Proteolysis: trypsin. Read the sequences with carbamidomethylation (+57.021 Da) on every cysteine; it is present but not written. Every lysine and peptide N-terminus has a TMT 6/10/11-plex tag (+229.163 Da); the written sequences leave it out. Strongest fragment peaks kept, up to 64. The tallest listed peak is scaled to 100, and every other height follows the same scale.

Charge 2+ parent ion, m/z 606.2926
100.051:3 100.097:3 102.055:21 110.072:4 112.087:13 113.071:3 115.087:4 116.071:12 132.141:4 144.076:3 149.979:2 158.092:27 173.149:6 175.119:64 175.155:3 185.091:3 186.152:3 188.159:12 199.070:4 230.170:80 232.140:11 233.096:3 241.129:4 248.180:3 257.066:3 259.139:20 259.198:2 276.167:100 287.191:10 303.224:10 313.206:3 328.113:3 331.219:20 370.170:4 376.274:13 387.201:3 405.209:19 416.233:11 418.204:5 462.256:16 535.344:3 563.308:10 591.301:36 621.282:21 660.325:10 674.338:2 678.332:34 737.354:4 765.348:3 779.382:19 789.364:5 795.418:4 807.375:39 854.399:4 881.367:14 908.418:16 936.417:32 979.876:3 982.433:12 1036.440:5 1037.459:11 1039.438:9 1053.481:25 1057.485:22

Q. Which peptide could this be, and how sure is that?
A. TMQ(deam)SEETR
Estimated confidence: 99%

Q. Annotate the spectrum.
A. 102.055 E immonium, 112.087 R-NH3 immonium, 158.092 y1-NH3, 175.119 y1, 230.170 tag ion, 259.139 y2-NH3, 276.167 y2, 303.224 a1, 331.219 b1, 387.201 y3-H2O, 405.209 y3, 462.256 b2, 563.308 a3, 591.301 b3, 621.282 y5, 660.325 b4-H2O, 678.332 b4, 779.382 a5, 789.364 b5-H2O, 807.375 b5, 881.367 y7, 908.418 a6, 936.417 b6, 1037.459 b7

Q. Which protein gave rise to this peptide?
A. Calcium/calmodulin-dependent protein kinase type II subunit delta (CAMK2D, Q13557), residues 446 to 453.

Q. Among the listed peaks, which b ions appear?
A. b1, b2, b3, b4, b5, b6 and b7.

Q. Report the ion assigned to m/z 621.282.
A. m/z 621.282 is identified as y5, representing the last 5 residues (SEETR), charge 1+.